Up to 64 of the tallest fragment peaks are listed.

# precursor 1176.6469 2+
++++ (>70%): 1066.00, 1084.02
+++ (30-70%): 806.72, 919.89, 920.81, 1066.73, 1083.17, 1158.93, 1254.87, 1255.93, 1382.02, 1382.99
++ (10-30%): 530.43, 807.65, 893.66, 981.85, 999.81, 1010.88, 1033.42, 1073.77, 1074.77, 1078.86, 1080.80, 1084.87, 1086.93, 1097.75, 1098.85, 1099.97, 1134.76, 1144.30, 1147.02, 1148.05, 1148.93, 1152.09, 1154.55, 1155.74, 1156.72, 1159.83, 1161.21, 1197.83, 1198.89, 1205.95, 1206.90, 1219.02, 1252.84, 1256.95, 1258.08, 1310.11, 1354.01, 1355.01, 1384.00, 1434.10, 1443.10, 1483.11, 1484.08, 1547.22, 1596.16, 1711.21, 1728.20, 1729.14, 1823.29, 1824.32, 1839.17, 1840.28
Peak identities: y5+ (530.43) | y7+ +YL (806.72) | y8+ +L (919.89) | y10+ +DY (1197.83) | y11+ +G (1254.87) | y12+ +V (1354.01) | y13+ +E (1483.11) | y14+ +L (1596.16) | b10+ (999.81) | b11+ +V (1098.85) | b14+ +GDY (1434.10) | b15+ +L (1547.22) | b17+ +YL (1823.29) | b10-H2O+ (981.85) | b11-H2O+ (1080.80) | b13-H2O+ (1252.84) | y7+ iso1 (807.65) | b11+ iso1 (1099.97) | y10+ iso1 (1198.89) | y11+ iso1 (1255.93) | y12+ iso1 (1355.01) | y13+ iso1 (1484.08) | b17+ iso1 (1824.32)
Likeliest peptide: SIALVTTALEVGDYLYLGNLAR
Confidence in the match: 90%
PTMs: none
Elemental formula: C107H174N26O33
Monoisotopic mass: 2351.2737 Da
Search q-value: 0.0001
Precursor neutral mass: 2351.279 Da

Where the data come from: Organism: Selaginella moellendorffii. Recorded for this sample: run type: fraction series; material: green tissue; extract: native protein extract, size exclusion chromatography; fraction: SEC fraction 20. Enzyme: trypsin. MS instrument: Orbitrap Fusion Lumos. Fragment masses are of low resolution, good to about 0.5 m/z.